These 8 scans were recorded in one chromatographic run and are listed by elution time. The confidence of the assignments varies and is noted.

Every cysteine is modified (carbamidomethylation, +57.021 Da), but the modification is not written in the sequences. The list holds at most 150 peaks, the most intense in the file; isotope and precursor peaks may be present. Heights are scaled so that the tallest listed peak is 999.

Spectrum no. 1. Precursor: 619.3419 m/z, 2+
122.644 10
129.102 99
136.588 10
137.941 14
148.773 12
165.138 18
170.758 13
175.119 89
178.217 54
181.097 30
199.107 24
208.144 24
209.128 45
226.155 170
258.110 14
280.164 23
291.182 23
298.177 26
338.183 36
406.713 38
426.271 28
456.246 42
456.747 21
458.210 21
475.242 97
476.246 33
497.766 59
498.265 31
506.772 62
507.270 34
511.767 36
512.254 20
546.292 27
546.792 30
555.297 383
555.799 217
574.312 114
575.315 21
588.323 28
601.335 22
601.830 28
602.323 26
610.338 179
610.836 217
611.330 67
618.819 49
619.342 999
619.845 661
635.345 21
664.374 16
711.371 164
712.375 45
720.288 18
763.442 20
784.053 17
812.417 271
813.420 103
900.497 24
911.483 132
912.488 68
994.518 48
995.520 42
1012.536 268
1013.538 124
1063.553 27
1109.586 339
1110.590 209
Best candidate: KPTVTHVHYR - 99%
Mods: none
Calculated monoisotopic mass: 1236.6727 Da
Mass error: -2.8 ppm
Intensity explained: 90%
Annotation: 619.34: p^2; 619.85: p^2+i; 555.30: y9^2; 1109.59: y9; 812.42: y6; 1012.54: y8; 610.84: p-NH3^2; 555.80: y9^2+i; 1110.59: y9+i; 610.34: p-H2O^2; 226.16: b2; 711.37: y5; 911.48: y7; 1013.54: y8+i; 574.31: y4; 813.42: y6+i; 475.24: y3; 175.12: y1; 912.49: y7+i; 506.77: y8^2; 497.77: y8-H2O^2; 994.52: y8-H2O; 712.38: y5+i; 209.13: b2-NH3; 995.52: y8-H2O+i; 456.25: y7^2; 406.71: y6^2; 338.18: y2; 507.27: y8^2+i; 476.25: y3+i; 498.27: y8-H2O^2+i; 546.79: y9-NH3^2; 181.10: int. PT-H2O; 426.27: b4; 546.29: y9-H2O^2; 298.18: int. PTV; 900.50: b8; 208.14: b2-H2O; 199.11: int. PT; 280.16: int. PTV-H2O; 456.75: y7^2+i; 458.21: y3-NH3; 575.32: y4+i; 763.44: b7; 664.37: b6

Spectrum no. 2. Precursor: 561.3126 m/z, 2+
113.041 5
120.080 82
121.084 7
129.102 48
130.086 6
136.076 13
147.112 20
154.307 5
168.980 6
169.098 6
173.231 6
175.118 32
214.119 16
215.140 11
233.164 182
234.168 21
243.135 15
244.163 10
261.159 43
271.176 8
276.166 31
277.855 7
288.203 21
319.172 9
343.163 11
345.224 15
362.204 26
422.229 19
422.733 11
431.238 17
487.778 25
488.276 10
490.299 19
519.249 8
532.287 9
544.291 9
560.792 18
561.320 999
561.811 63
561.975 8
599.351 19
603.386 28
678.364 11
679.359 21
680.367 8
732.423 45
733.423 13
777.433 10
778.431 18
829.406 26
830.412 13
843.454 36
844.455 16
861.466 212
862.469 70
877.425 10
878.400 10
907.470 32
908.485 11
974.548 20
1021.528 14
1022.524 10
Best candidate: FIEELKGGTK - 99%
Mods: none
Calculated monoisotopic mass: 1120.6128 Da
Mass error: -1.9 ppm
Intensity explained: 40%
Annotation: 861.47: y8; 233.16: a2; 120.08: immonium F; 862.47: y8+i; 129.10: y1-H2O; 732.42: y7; 261.16: b2; 843.45: y8-H2O; 603.39: y6; 362.20: y4; 487.78: y9^2; 234.17: a2+i; 974.55: y9; 147.11: y1; 422.23: y8-H2O^2; 490.30: y5; 431.24: y8^2; 844.46: y8-H2O+i; 243.14: int. IE; 733.42: y7+i; 215.14: int. IE-CO; 422.73: y8-H2O^2+i; 488.28: y9^2+i; 519.25: b4; 121.08: immonium F+i; 130.09: y1-NH3

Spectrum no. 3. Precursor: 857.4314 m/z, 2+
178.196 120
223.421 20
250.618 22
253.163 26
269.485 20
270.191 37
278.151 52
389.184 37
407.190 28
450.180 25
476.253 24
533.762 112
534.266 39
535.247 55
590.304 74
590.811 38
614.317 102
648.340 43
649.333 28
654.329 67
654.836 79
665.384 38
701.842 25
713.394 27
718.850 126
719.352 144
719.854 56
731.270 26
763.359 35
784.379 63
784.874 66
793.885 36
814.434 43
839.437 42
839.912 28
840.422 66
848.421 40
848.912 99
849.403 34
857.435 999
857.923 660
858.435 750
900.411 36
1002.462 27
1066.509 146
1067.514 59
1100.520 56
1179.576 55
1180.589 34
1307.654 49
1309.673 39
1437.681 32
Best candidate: LRGTADVTHDLQEMK - 99%
Mods: none
Calculated monoisotopic mass: 1712.8516 Da
Mass error: -1.9 ppm
Intensity explained: 37%
Annotation: 1066.51: b10; 719.35: b13^2+i; 718.85: b13^2; 533.76: b10^2; 614.32: b6; 848.91: p-NH3^2; 654.84: b12^2+i; 590.30: b11^2; 654.33: b12^2; 784.87: b14^2+i; 784.38: b14^2; 1067.51: b10+i; 1100.52: y9; 719.85: b13^2+2i; 535.25: y4; 278.15: y2; 1307.65: b12; 814.43: b8; 648.34: y5; 848.42: p-H2O^2; 534.27: b10^2+i; 590.81: b11^2+i; 389.18: y3-H2O; 270.19: b2; 900.41: y7; 763.36: y6; 407.19: y3; 713.39: b7; 253.16: b2-NH3; 476.25: b9^2

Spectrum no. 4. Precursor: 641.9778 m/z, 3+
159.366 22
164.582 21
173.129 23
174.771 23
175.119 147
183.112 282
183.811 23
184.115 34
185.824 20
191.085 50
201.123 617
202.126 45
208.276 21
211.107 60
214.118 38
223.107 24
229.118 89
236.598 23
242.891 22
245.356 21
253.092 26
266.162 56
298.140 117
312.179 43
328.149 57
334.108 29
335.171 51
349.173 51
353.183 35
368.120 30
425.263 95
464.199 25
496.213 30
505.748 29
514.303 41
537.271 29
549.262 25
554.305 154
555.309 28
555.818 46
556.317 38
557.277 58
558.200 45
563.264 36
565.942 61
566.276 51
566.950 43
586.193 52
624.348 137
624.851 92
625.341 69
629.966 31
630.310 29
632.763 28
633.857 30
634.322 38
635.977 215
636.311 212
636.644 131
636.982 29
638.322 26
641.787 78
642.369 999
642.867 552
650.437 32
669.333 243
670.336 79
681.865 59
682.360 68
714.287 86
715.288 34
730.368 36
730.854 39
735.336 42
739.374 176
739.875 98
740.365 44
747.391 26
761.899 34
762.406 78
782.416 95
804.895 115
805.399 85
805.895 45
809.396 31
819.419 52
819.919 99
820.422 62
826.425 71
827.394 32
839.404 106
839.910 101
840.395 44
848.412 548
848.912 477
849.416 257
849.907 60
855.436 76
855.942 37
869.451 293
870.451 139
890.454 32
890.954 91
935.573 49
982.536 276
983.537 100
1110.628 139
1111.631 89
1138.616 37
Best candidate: EVSMDDHKLSLDELHR - 99%
Mods: none
Calculated monoisotopic mass: 1922.9156 Da
Mass error: -2.1 ppm
Intensity explained: 59%
Annotation: 201.12: a2; 848.41: y14^2; 848.91: y14^2+i; 869.45: y7; 982.54: y8; 849.42: y14^2+2i; 669.33: y5; 635.98: p-H2O^3; 636.31: p-H2O^3+i; 739.37: y12^2; 554.31: y4; 175.12: y1; 870.45: y7+i; 1110.63: y9; 624.35: y10^2; 636.64: p-H2O^3+2i; 298.14: b3-H2O; 804.90: y13^2; 839.40: y14-H2O^2; 839.91: y14-H2O^2+i; 983.54: y8+i; 739.88: y12^2+i; 425.26: y3; 782.42: y6; 624.85: y10^2+i; 229.12: b2; 1111.63: y9+i; 805.40: y13^2+i; 670.34: y5+i; 565.94: y14^3; 211.11: b2-H2O; 681.87: y11^2; 266.16: int. HK; 335.17: y5^2; 566.28: y14^3+i; 555.82: y9^2; 805.90: y13^2+2i; 202.13: a2+i; 312.18: y2; 556.32: y9^2+i; 730.37: y12-H2O^2; 368.12: int. DDH; 496.21: int. DDHK; 334.11: int. SMD; 636.98: p-H2O^3+3i; 555.31: y4+i; 253.09: int. DH
Likely interfering peptide: ARIPVIAVDSDK/2 at m/z 642.37, with 349.17: y3; 464.20: y4; 563.26: y5; 650.44: b6; 747.39: y7; 935.57: b9

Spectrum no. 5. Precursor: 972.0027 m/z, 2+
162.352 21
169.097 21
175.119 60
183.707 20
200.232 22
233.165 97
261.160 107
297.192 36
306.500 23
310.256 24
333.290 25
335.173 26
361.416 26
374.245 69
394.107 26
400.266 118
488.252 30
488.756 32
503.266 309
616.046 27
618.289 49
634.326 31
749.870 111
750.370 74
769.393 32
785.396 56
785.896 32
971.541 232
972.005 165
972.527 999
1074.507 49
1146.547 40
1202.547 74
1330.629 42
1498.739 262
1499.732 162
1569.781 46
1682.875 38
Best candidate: FILAPAKQEDEWDKPR - 90%
Mods: none
Calculated monoisotopic mass: 1941.9949 Da
Mass error: -2.1 ppm
Intensity explained: 45%
Annotation: 1498.74: y12; 972.01: p^2; 1499.73: y12+i; 400.27: y3; 749.87: y12^2; 261.16: b2; 233.17: a2; 1202.55: y9; 750.37: y12^2+i; 374.25: b3; 175.12: y1; 785.40: y13^2; 1074.51: y8; 1569.78: y13; 1330.63: y10; 1682.88: y14; 297.19: int. PAK; 785.90: y13^2+i; 169.10: int. AP

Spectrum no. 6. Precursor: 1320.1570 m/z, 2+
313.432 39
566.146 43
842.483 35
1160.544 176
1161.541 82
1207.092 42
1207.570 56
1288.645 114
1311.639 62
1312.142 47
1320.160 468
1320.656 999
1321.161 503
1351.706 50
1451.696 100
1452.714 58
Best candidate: LITLEEEMTKYKPESEELTAER - 60%
Annotation: 1320.66: p^2+i; 1321.16: p^2+2i; 1320.16: p^2; 1160.54: y10; 1288.65: y11; 1451.70: y12; 1161.54: y10+i; 1311.64: p-NH3^2; 1351.71: b11; 1312.14: p-NH3^2+i; 1207.09: y20^2

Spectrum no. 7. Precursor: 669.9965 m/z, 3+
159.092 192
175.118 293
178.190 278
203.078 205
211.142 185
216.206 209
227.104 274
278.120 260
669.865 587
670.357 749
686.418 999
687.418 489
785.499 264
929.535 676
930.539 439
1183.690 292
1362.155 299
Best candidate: [Gln->pyro-Glu]-QAAECGPEPGVSGVGELIVR - 60%
Annotation: 686.42: y6; 929.54: y9; 687.42: y6+i; 930.54: y9+i; 175.12: y1; 227.10: int. PE; 785.50: y7

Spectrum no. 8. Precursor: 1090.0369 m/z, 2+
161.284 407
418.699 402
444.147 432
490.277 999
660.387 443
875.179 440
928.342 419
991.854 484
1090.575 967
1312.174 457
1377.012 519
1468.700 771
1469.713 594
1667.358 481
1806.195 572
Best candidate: SVYITFSDYESVQGLPAFR - 60%
Annotation: 490.28: y4; 1468.70: y13; 1469.71: y13+i; 660.39: y6

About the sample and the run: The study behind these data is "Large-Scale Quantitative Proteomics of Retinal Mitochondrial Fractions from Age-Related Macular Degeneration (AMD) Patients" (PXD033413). The sample comes from Homo sapiens. Enzyme: trypsin. Note that the instrument was Orbitrap Fusion Lumos.